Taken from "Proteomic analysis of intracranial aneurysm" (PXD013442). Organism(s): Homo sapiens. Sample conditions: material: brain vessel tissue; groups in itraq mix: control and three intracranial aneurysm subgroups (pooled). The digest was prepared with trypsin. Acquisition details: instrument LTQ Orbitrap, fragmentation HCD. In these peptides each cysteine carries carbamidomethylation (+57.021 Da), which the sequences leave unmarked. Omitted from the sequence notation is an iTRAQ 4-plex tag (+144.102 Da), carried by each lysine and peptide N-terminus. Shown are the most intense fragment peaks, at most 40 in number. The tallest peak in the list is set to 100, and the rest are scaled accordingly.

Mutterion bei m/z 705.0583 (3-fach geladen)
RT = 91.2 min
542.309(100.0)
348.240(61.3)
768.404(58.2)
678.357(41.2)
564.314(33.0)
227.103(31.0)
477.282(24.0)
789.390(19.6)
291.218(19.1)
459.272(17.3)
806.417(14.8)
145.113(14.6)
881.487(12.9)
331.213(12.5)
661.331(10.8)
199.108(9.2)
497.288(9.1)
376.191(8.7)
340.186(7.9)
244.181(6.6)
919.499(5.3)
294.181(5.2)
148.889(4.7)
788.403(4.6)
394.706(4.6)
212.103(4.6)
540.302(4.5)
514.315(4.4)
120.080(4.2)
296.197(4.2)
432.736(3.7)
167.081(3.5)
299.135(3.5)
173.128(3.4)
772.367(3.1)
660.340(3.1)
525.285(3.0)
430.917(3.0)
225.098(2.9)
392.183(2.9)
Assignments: 291.218 (y(1)), 348.240 (y(2)), 477.282 (y(3)), 564.314 (y(4)), 678.357 (y(5)), 806.417 (y(6)), 919.499 (y(7)), 244.181 (b(1)), 331.213 (b(2)), 542.309 (b(4)), 768.404 (b(6)), 881.487 (b(7)), 459.272 (y(3)-H2O), 660.340 (y(5)-H2O), 661.331 (y(5)-NH3), 788.403 (y(6)-H2O), 789.390 (y(6)-NH3), 394.706 (y(6)-H2O++), 525.285 (b(4)-NH3), 514.315 (a(4)), 199.108 (PE-CO internal), 212.103 (PN internal), 227.103 (PE internal), 299.135 (SPN internal), 340.186 (PEL internal)
Peptide: VSPNPELLSLLQNSEGK - 0.99
PTMs: only the fixed ones
Precursor error: -6.6 ppm
Explained intensity: 87%
Bonds covered: 12 of 16
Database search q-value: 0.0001
From protein: Synaptopodin-2 (SYNPO2, Q9UMS6)
Residues: 704-720
Organism: Homo sapiens
Observed mass: 2112.153 Da
Order not shown by the fragments: P3-N4, P5-E6, L8-L10